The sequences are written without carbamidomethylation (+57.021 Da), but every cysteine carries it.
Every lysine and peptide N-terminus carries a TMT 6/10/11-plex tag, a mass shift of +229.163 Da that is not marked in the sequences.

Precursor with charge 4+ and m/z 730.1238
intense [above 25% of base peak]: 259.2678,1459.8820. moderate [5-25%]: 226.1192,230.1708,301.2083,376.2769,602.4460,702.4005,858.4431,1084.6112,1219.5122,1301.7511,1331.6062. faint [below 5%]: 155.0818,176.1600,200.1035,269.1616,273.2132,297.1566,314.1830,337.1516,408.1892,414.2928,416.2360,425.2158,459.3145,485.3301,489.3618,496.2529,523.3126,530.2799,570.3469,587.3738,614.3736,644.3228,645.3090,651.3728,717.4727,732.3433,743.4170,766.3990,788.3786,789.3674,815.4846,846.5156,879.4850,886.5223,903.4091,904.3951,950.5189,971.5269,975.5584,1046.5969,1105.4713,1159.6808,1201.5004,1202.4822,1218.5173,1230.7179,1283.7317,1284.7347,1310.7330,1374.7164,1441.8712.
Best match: AN[+0.9840]NN[+0.9840]SGNSNNLLVPGAAQAIDQM[+15.9949]K (confidence 60%); else AN[+0.9840]NNSGN[+0.9840]SNNLLVPGAAQAIDQM[+15.9949]K (confidence 25%); else ANN[+0.9840]N[+0.9840]SGNSNNLLVPGAAQAIDQM[+15.9949]K (confidence 5%)
Too few site-determining ions to place the modification firmly.
Annotation, assuming the first: 230.1708: cleaved tag, 273.2132: a_1, 301.2083: b_1, 376.2769: y_1, 416.2360: b_2, 459.3145: y_2-CH4SO, 523.3126: y_2, 530.2799: b_3, 587.3738: y_3-CH4SO, 645.3090: b_4, 651.3728: y_3, 702.4005: y_4-CH4SO, 732.3433: b_5, 766.3990: y_4, 789.3674: b_6, 815.4846: y_5-CH4SO, 879.4850: y_5, 886.5223: y_6-CH4SO, 903.4091: b_7, 950.5189: y_6, 1201.5004: b_10-NH3, 1218.5173: b_10, 1310.7330: y_11-CH4SO, 1331.6062: b_11

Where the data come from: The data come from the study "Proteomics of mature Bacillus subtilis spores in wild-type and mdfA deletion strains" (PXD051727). Sampled organism(s): Bacillus subtilis PY79. Recorded for this sample: strain: PY79; material: mature spores; extract: high pH reversed-phase peptide fraction; fraction: 3. Peptides were produced with trypsin as the protease. Instrument of acquisition: Orbitrap Fusion.